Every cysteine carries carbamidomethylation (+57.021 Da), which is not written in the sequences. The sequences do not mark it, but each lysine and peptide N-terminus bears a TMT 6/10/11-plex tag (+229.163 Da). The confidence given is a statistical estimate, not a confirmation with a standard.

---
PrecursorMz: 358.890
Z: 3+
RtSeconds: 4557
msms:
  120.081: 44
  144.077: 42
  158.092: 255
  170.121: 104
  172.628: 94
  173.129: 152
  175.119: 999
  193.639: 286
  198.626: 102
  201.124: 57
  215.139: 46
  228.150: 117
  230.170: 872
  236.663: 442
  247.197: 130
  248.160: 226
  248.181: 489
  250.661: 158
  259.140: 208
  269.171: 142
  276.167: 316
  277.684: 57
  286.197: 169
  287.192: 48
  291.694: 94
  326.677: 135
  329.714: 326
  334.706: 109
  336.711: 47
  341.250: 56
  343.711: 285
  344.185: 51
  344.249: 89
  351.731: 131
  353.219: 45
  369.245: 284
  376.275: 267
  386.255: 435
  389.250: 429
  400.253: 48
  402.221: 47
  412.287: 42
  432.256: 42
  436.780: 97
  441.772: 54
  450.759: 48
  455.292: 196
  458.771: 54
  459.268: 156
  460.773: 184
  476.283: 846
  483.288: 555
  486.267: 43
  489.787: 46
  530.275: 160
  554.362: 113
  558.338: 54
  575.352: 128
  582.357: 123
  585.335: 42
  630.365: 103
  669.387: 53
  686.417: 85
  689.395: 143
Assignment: RNVSLTR, probability 0.99
Calculated mass: 1073.6508 Da
Matched intensity: 53%
Cleavages seen: 6 of 6
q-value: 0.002
Species: Homo sapiens
Interpreted peaks:
ion	m/z
y1-NH3	158.092
SL-CO internal	173.129
y1	175.119
b1++	193.639
SL internal	201.124
LT internal	215.139
tag ion	230.170
b2++	250.661
y2-NH3	259.140
y2	276.167
b4-H2O++	334.706
b4++	343.711
prec-NH3+++	353.219
y3	389.250
b5++	400.253
b6-H2O++	441.772
y4	476.283
b2-NH3	483.288
y5	575.352
b3-NH3	582.357
b4-NH3	669.387
b4	686.417
y6	689.395

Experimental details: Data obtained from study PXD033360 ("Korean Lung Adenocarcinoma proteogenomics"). The biological source of the sample is Homo sapiens. Sample conditions: material: lung tissue; clinical group: never-smoker lung adenocarcinoma without EGFR or ALK alteration; extract: tryptic peptides, high-pH reversed-phase fraction, global proteome; fraction: 17. Digest: trypsin. Peptides were fragmented with HCD and the spectra were recorded on Q Exactive.